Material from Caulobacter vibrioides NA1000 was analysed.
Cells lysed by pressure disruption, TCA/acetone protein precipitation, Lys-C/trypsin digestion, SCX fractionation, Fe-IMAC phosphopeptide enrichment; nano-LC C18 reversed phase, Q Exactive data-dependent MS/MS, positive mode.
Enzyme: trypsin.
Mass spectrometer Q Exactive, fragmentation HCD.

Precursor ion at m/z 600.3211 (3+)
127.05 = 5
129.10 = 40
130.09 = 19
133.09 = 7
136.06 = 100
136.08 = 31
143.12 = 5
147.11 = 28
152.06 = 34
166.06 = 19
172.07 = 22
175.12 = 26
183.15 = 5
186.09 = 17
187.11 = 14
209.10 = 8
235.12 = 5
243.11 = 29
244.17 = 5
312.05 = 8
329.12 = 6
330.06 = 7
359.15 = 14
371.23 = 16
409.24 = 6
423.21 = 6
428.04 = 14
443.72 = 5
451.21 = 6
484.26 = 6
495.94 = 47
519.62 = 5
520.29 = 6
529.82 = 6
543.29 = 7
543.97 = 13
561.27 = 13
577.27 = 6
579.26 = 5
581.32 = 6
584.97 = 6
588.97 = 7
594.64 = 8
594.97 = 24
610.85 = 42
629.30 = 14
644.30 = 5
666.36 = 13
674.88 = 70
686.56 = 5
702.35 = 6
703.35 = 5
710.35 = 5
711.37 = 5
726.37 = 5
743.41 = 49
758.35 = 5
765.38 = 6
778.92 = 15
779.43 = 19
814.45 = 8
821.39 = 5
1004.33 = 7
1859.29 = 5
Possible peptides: {"GNAAHQYLFVNGRPVR": "strong, 90%"}
Modifications: none | Chemical formula: C80H123N27O21 | Calculated monoisotopic mass: 1797.9387 Da | Mass error: +1.5 ppm | Matched intensity: 37% | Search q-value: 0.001 | Protein match: DNA mismatch repair protein MutL (mutL, B8H173) | Residues: 254-269 | Species: Caulobacter vibrioides | Measured neutral mass: 1797.941 Da
Fragment ions: [(136.08, "Y immonium"), (172.07, "b2"), (175.12, "y1"), (243.11, "b3"), (423.21, "a5"), (451.21, "b5"), (519.62, "y13^3"), (543.29, "y14^3"), (579.26, "b6"), (581.32, "y15^3"), (594.64, "precursor-NH3^3"), (610.85, "y10^2"), (674.88, "y11^2"), (743.41, "y12^2"), (778.92, "y13^2"), (779.43, "y13^2 isotope"), (814.45, "y14^2")]